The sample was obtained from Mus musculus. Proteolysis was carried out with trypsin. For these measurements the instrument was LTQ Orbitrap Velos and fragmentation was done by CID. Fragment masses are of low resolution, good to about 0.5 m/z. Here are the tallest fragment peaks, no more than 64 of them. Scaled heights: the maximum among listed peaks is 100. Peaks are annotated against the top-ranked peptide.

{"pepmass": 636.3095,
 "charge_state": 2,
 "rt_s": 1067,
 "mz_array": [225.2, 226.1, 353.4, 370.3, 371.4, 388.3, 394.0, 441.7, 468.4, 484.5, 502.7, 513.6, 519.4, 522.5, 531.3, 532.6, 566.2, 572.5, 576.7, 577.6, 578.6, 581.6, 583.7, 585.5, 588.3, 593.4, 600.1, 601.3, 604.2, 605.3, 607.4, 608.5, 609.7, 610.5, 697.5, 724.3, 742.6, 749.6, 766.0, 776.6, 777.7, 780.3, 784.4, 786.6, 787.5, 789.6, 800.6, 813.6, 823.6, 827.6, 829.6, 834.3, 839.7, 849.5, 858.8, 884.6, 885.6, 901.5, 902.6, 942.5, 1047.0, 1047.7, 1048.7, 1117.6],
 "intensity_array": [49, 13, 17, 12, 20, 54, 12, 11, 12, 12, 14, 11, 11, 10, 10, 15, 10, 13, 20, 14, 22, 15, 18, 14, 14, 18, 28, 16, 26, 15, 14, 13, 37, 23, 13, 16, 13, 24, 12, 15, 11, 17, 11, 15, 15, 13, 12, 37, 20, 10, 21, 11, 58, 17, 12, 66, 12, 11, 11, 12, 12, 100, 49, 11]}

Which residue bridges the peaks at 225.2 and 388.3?
They sit 163.1 apart, and that matches tyrosine (Y) (residue mass 163.1).

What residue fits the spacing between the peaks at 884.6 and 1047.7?
Gap of 163.1 observed, consistent with residue mass 163.1 for tyrosine (Y).

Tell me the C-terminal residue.
Lysine (K)

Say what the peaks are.
y3 +SEK(+8.01)	371.4
y4 +I	484.5
y6 +EE	742.6
y7 +A	813.6
y8 +A	884.6
y9 +Y	1047.7
b2 +SH	225.2
b3 +Y	388.3
b8	901.5
b10 +SE	1117.6
b3-H2O	370.3
y8+i	885.6
y9+i	1048.7

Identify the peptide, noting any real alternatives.
SHYAAEEISEK(+8.01)
Posterior probability: 99%
Not ruled out: none

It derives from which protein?
Spectrin beta chain (Sptbn2, Q68FG2), residues 1977 to 1987.

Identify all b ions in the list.
b2, b3, b8 and b10.